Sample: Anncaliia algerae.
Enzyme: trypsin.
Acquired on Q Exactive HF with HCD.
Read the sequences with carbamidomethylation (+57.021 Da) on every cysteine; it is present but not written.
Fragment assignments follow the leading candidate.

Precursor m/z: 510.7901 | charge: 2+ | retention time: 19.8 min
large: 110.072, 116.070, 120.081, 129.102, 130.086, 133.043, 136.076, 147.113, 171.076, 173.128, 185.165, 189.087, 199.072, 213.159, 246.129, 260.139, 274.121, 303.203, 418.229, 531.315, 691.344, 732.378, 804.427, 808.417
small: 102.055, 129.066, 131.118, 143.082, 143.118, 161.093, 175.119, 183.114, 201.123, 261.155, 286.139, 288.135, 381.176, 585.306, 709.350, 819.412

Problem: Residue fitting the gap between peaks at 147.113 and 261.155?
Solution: The two peaks differ by 114.042; this matches asparagine (N), residue mass 114.043.

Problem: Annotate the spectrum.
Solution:
  129.102 y1-H2O
  130.086 y1-NH3
  136.076 immonium Y
  147.113 y1
  185.165 a2
  213.159 b2
  261.155 y2
  286.139 VDA internal
  691.344 y6-H2O
  709.350 y6
  808.417 y7

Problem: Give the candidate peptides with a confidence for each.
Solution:
  VLVVDAYNK | 98%
Apparently also in the isolation window: ESLCIDGVK (2+), giving y3 303.203, y4 418.229, y5 531.315, y7 804.427